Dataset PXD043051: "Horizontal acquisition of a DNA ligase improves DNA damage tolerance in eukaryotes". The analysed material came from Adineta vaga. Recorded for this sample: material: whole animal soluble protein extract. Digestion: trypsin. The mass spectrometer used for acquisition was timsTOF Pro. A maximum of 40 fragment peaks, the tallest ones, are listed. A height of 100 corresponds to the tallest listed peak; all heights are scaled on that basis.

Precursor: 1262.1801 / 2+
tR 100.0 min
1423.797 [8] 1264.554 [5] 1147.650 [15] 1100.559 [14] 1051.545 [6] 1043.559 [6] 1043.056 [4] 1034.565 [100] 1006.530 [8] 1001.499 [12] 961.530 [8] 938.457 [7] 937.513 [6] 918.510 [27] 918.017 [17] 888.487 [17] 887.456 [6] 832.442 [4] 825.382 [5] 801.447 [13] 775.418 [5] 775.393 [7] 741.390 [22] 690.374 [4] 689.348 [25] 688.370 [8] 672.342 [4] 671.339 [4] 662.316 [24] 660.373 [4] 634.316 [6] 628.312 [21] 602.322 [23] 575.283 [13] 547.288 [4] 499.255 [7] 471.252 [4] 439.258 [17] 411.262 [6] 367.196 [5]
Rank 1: [Gln->pyro-Glu]-QTIIYSPTGGVYILPPVINFYGK - 0.50; or [Gln->pyro-Glu]-QTIIYSPTGGVYIIPPVINFYGK - 0.50
The I/L forms fit the peaks equally well.
What each peak is (best match): 1034.565 (y9), 689.348 (b6), 602.322 (b5), 741.390 (y6), 628.312 (y5), 439.258 (b4), 918.017 (y17²⁺), 1147.650 (y10), 1100.559 (b11), 575.283 (internal PTGGVY), 1001.499 (b10), 1423.797 (y12), 961.530 (y18²⁺), 1043.559 (y19²⁺ 13C), 887.456 (b8), 411.262 (a4), 937.513 (y8), 367.196 (y3), 671.339 (b6-H2O), 1043.056 (y19²⁺)